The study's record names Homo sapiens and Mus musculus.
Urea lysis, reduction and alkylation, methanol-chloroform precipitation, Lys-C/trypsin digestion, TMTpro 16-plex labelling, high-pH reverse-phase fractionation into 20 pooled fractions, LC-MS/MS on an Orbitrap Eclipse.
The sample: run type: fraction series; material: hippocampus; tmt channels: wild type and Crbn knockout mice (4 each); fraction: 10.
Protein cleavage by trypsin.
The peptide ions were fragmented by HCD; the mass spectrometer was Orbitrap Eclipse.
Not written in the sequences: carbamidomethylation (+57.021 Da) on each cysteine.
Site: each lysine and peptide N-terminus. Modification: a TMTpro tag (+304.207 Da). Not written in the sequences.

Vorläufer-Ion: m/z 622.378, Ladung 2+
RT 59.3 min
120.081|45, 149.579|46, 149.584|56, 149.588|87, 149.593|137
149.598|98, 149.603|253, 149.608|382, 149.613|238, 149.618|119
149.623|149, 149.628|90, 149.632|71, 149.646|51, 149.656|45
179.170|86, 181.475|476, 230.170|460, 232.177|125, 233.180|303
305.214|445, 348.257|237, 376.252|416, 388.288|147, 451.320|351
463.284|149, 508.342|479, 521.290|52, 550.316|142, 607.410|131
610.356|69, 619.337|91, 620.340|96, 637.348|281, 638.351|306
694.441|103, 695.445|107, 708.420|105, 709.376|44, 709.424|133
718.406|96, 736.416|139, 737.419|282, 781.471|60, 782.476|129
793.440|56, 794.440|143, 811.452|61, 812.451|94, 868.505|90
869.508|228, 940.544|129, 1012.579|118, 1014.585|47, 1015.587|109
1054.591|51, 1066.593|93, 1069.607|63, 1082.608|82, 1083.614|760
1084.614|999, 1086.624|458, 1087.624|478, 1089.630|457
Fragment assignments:
m/z 451.320: y1 +K
m/z 508.342: y2 +G
m/z 607.410: y3 +V
m/z 694.441: y4 +S
m/z 781.471: y5 +S
m/z 868.505: y6 +S
m/z 376.252: b1 +A
m/z 463.284: b2 +S
m/z 550.316: b3 +S
m/z 637.348: b4 +S
m/z 736.416: b5 +V
m/z 793.440: b6 +G
m/z 619.337: b4-H2O
m/z 718.406: b5-H2O
m/z 348.257: a1
m/z 708.420: a5
m/z 305.214: cleaved tag
Possible peptides: {"ASSSVGK": "confident"}
Modified residues: only the fixed ones | Molecular formula: C41[13C]14H96N10[15N]4O17 | Monoisotopic mass: 1242.7429 Da | Neutral mass: 1242.741 Da | Residues whose order the peaks leave open: none